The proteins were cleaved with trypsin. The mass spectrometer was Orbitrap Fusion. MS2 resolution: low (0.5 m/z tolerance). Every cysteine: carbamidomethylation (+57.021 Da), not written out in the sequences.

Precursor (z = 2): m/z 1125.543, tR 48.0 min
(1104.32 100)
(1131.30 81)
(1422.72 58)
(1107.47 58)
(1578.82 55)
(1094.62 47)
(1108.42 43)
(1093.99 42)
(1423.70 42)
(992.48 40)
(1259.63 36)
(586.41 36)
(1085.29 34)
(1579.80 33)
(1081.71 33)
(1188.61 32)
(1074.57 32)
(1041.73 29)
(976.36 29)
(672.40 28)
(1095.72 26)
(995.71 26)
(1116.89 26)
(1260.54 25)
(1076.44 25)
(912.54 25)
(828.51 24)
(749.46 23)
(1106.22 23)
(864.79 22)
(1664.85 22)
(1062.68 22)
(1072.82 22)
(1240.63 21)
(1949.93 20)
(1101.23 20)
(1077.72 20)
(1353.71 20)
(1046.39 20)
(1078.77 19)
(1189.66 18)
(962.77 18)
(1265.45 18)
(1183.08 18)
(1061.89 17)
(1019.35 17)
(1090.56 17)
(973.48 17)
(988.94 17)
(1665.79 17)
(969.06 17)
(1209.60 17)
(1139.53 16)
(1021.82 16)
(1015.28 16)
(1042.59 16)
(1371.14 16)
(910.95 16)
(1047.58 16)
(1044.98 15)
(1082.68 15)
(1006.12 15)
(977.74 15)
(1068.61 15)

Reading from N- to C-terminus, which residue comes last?
Lysine, K.

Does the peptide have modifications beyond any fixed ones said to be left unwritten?
Yes, it bears cyclisation to pyroglutamate on the N-terminus.

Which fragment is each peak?
586.41 -> y6; 749.46 -> y7; 912.54 -> y8; 1188.61 -> y10; 1259.63 -> y11; 1422.72 -> y12; 1578.82 -> y14; 977.74 -> y17^2; 1006.12 -> y18^2; 672.40 -> b6; 828.51 -> b8; 1062.68 -> b10; 1209.60 -> b11; 1664.85 -> b14; 1949.93 -> b17; 973.48 -> b9-18; 1116.89 -> prec-18^2; 1189.66 -> y10 iso1; 1260.54 -> y11 iso1; 1423.70 -> y12 iso1; 1579.80 -> y14 iso1; 1665.79 -> b14 iso1

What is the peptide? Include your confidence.
(pyro)-QKGFLDGVYAFEYYPSTPGK
Est. probability: 0.99
Runners-up: nothing close

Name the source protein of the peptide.
Filamin B (FLNB, A0A5F5PVA4), residues 503 to 522.